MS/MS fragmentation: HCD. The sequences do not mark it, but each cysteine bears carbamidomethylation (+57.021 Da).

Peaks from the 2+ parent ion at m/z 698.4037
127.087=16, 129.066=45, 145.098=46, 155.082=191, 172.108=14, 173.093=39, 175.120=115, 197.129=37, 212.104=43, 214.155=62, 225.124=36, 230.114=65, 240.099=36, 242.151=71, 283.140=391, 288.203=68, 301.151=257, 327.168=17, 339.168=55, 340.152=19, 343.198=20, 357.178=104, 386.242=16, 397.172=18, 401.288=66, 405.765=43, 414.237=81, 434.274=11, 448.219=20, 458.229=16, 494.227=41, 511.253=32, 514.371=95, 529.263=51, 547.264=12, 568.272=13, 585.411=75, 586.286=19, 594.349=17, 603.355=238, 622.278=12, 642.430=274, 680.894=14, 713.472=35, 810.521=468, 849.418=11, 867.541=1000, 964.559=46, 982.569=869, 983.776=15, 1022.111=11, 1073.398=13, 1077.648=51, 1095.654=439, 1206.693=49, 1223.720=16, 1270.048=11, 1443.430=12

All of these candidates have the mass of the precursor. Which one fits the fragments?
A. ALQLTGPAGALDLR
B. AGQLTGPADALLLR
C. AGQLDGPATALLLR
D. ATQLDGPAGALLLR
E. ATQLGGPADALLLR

ATQLDGPAGALLLR, candidate D. b and y ions with a match: 2 for A, 7 for B, 6 for C, 19 for D and 12 for E.

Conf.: 0.99
Peak identities: internal-AG at 129.066, a2 at 145.098, b2-H2O at 155.082, b2 at 173.093, y1 at 175.120, internal-TQ-H2O at 212.104, internal-QL-CO at 214.155, internal-TQ at 230.114, internal-QL at 242.151, b3-H2O at 283.140, y2 at 288.203, b3 at 301.151, internal-TQL at 343.198, internal-QLD at 357.178, a4 at 386.242, y3 at 401.288, y8++ at 405.765, b4 at 414.237, y9++ at 434.274, internal-TQLD at 458.229, b5-H2O at 511.253, y4 at 514.371, b5 at 529.263, b6-H2O at 568.272, y5 at 585.411, b6 at 586.286, y12-H2O++ at 603.355, y6 at 642.430, y7 at 713.472, y8 at 810.521, y9 at 867.541, y10-H2O at 964.559, y10 at 982.569, y11-H2O at 1077.648, y11 at 1095.654, y12-NH3 at 1206.693, y12 at 1223.720